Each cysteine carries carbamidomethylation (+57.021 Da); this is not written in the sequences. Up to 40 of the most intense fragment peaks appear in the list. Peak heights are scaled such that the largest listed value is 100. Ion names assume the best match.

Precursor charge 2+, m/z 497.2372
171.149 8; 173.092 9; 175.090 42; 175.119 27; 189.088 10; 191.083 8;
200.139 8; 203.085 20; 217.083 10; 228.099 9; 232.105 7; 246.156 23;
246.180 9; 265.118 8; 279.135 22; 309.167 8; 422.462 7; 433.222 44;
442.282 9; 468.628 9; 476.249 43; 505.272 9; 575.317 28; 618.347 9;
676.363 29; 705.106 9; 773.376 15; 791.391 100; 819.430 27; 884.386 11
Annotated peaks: y1 +R 175.119, y2 +A 246.156, y4 +TE 476.249, y5 +V 575.317, y6 +T 676.363, y7 +D 791.391, b2 +AM 203.085, y7-18 773.376, a2 175.090, internal DT-28 189.088, internal DT 217.083
Peptide: AMDTVTEAR (very high)
PTMs: none | Molecular formula: C39H68N12O16S | Monoisotopic mass: 992.4597 Da | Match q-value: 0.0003 | Protein: Inosine-5'-monophosphate dehydrogenase (guaB, O67820) | Taxon: Aquifex aeolicus | Neutral mass: 992.460 Da | Specificity: one end was not made by the enzyme

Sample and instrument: Derived from Aquifex aeolicus. Experimental condition: strain: VF5; material: cells; medium: SME mineral medium with thiosulfate under H2/CO2; time: late exponential phase; extract: total protein extract (5% SDS), S-Trap digestion. Proteins were digested with trypsin. Instrument: Q Exactive, HCD.